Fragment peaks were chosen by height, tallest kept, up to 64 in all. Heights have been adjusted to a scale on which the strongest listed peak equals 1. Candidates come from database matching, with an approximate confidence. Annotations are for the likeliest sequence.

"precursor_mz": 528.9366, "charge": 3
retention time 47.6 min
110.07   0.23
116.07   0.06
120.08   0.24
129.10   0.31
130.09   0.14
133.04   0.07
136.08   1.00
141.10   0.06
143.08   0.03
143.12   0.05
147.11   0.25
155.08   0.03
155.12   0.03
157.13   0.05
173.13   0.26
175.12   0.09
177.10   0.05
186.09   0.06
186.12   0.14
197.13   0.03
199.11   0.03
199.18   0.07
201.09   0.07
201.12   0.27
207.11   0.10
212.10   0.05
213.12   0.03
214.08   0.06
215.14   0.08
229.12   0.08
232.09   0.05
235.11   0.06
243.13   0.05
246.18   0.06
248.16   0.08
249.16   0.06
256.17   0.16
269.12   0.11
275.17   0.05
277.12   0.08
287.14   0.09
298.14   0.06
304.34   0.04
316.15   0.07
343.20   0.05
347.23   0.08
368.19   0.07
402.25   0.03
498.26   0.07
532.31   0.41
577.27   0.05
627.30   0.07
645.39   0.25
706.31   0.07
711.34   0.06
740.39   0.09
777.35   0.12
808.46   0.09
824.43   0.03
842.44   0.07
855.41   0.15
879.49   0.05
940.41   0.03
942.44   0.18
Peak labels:
136.08	imm. Y
532.31	y5
129.10	y1-H2O
147.11	y1
645.39	y6
130.09	y1-NH3
777.35	b7
269.12	internal GQT-H2O
287.14	internal GQT
808.46	y7
347.23	y3
706.31	b6
246.18	y2
879.49	y8
577.27	b5
940.41	b8
Top candidate: M(+15.99)KETAEAYLGQTVK (prob. 99%)
Molecular formula: C68H113N17O24S
Mass error: +0.9 ppm
Explained intensity: 44%
Neutral mass: 1583.788 Da
Order taken from the database: M1-A5, G10-Q11

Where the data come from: Enzyme: trypsin. Instrument | Q Exactive.